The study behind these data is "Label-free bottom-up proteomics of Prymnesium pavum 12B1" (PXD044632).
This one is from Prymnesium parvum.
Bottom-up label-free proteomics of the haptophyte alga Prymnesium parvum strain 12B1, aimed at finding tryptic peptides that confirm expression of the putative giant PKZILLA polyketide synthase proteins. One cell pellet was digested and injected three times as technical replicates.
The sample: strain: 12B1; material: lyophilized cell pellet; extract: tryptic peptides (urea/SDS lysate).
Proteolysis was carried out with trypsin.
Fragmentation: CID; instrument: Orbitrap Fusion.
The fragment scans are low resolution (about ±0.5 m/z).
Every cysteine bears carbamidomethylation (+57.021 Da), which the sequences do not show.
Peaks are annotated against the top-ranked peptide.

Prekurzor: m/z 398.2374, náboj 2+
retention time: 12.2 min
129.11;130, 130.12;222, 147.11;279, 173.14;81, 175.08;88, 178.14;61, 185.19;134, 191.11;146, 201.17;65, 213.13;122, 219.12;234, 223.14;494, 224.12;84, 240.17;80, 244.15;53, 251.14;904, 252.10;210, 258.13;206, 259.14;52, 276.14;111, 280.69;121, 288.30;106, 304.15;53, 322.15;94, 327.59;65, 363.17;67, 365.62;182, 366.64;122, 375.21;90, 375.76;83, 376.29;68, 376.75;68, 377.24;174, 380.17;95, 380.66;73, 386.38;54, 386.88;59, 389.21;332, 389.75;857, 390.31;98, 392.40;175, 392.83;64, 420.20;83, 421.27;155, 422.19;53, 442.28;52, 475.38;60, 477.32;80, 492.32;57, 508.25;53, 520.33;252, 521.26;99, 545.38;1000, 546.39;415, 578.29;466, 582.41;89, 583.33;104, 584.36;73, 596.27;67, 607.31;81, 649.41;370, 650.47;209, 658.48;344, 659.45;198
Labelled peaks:
y5: 545.38
b2: 251.14
a2: 223.14
y5 iso1: 546.39
b6: 649.41
y6: 658.48
precursor-H2O(2+): 389.21
y1: 147.11
b5: 520.33
y1-NH3: 130.12
y2-H2O: 258.13
b4: 421.27
y1-H2O: 129.11
y2: 276.14
b5 iso1: 521.26
b3: 322.15
y3: 375.21
a5: 492.32
b3-H2O: 304.15
b4 iso1: 422.19
Candidates: {"HLAVVEK": "99%"}
Modified residues: none
Elemental formula: C36H62N10O10
Mass error: -6.0 ppm
Intensity explained: 50%
Cleavages seen: 6 of 6
Source protein: Vacuolar protein sorting-associated protein 45 (AB1Y20_012903, A0AB34IJQ6)
Position in protein: 458-464
Neutral mass: 794.460 Da
Order not fixed by the main ion series: none